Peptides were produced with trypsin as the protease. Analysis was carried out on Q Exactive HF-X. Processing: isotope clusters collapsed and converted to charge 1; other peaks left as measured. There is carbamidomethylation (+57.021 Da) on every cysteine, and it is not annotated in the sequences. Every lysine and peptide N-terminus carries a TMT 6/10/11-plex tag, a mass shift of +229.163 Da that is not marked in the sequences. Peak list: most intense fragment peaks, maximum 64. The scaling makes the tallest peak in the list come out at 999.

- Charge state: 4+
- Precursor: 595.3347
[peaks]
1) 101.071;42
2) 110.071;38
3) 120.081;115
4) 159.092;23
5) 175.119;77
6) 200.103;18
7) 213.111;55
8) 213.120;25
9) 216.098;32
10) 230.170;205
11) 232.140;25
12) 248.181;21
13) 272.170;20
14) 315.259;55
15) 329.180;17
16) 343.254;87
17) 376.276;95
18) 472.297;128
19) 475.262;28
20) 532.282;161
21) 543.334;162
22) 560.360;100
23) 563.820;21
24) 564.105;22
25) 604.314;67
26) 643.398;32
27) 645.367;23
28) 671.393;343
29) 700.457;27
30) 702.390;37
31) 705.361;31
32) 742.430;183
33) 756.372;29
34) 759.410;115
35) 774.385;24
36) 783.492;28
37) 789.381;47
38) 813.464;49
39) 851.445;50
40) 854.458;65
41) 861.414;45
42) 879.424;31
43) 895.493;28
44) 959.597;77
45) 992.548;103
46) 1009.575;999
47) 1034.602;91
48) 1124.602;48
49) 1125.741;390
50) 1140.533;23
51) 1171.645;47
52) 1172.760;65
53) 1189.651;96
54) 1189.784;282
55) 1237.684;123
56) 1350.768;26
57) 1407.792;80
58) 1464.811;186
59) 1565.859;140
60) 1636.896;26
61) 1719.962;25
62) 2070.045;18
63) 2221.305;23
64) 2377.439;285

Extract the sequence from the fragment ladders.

The precursor has m/z 595.3347 and charge 4+, which gives a neutral mass of 2377.310 Da.

The y series goes from the C-terminus, and its starting value is water plus a proton (19.018):
y1 376.276: +357.258 = K(+229.16)
y? 1009.575: +633.299 = an unassigned stretch
y? 1124.602: +115.027 = D
y? 1237.684: +113.082 = L/I
y? 1350.768: +113.084 = L/I
y? 1407.792: +57.024 = G
y? 1464.811: +57.019 = G
y? 1565.859: +101.048 = T
y? 1636.896: +71.037 = A
From the last y ion up to MH+: 741.42 = an unassigned stretch

Take a proton (1.007) as the start and read the b series from the N-terminus:
b1 343.254: +342.247 = L/I with the terminal +229.16
b2 472.297: +129.043 = E
b3 543.334: +71.037 = A
b4 671.393: +128.059 = Q
b5 742.430: +71.037 = A
b6 813.464: +71.034 = A

Reading, N- to C-terminus: LEAQAATGGLLD<gap 633.299>K (unresolved stretches are given as masses). Any L could be I.

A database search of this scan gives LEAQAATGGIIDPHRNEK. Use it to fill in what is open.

633.299 = PHRNE (calculated 633.298)
Calculated mass 2377.312 Da; observed 2377.310 Da.

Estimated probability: 99%
Annotation:
- 376.276: y1
- 1009.575: y6
- 1124.602: y7
- 1237.684: y8
- 1350.768: y9
- 1407.792: y10
- 1464.811: y11
- 1565.859: y12
- 1636.896: y13
- 343.254: b1
- 472.297: b2
- 543.334: b3
- 671.393: b4
- 742.430: b5
- 813.464: b6
- 895.493: y5-NH3
- 992.548: y6-NH3
- 315.259: a1
- 643.398: a4
- 200.103: internal AQ
- 216.098: internal TGG
- 329.180: internal TGGI
- 101.071: imm(Q)
- 110.071: imm(H)
- 230.170: cleaved tag